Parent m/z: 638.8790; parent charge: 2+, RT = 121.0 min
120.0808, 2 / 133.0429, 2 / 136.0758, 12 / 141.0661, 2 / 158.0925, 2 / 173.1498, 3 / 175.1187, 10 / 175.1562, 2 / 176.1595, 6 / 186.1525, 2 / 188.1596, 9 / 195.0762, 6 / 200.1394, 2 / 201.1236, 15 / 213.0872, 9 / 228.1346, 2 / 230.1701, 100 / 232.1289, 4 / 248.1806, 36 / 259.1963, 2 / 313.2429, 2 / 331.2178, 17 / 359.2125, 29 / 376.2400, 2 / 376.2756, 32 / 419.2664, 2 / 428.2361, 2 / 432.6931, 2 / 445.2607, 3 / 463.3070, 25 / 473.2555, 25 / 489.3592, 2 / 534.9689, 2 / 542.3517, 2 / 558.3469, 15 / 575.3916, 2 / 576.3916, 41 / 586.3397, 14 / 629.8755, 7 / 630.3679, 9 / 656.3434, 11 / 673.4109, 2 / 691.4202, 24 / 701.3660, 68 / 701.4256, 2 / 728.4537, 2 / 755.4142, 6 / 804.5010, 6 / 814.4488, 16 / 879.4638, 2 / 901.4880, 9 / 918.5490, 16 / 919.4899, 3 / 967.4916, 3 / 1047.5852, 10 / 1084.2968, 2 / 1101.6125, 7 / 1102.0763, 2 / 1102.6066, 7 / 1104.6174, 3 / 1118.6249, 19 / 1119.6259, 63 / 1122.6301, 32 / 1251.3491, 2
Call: [+229.1629]-ENLDISK[+229.1629]
Confidence in the match: 75%
Also possible: [+229.1629]-ENIDLSK[+229.1629], probability 10%; [+229.1629]-ENLDLSK[+229.1629], probability 10%
Observed mass: 1275.743 Da
Ions assigned for the first candidate:
120.0808, 2 ? / 133.0429, 2 ? / 136.0758, 12 ? / 141.0661, 2 ? / 158.0925, 2 ? / 173.1498, 3 ? / 175.1187, 10 ? / 175.1562, 2 ? / 176.1595, 6 ? / 186.1525, 2 ? / 188.1596, 9 ? / 195.0762, 6 ? / 200.1394, 2 int NL-CO / 201.1236, 15 int IS / 213.0872, 9 ? / 228.1346, 2 int NL / 230.1701, 100 whole tag / 232.1289, 4 ? / 248.1806, 36 ? / 259.1963, 2 ? / 313.2429, 2 ? / 331.2178, 17 a1 / 359.2125, 29 b1 / 376.2400, 2 ? / 376.2756, 32 y1 / 419.2664, 2 ? / 428.2361, 2 ? / 432.6931, 2 ? / 445.2607, 3 a2 / 463.3070, 25 y2 / 473.2555, 25 b2 / 489.3592, 2 ? / 534.9689, 2 ? / 542.3517, 2 ? / 558.3469, 15 a3 / 575.3916, 2 ? / 576.3916, 41 y3 / 586.3397, 14 b3 / 629.8755, 7 p-H2O^2+ / 630.3679, 9 p-NH3^2+ / 656.3434, 11 ? / 673.4109, 2 y4-H2O / 691.4202, 24 y4 / 701.3660, 68 b4 / 701.4256, 2 ? / 728.4537, 2 ? / 755.4142, 6 ? / 804.5010, 6 y5 / 814.4488, 16 b5 / 879.4638, 2 ? / 901.4880, 9 b6 / 918.5490, 16 y6 / 919.4899, 3 ? / 967.4916, 3 ? / 1047.5852, 10 ? / 1084.2968, 2 ? / 1101.6125, 7 ? / 1102.0763, 2 ? / 1102.6066, 7 ? / 1104.6174, 3 ? / 1118.6249, 19 ? / 1119.6259, 63 ? / 1122.6301, 32 ? / 1251.3491, 2 ?

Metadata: Species sampled: Homo sapiens. Enzymatic digestion was performed using trypsin. Note that the data were acquired on Q Exactive with HCD fragmentation.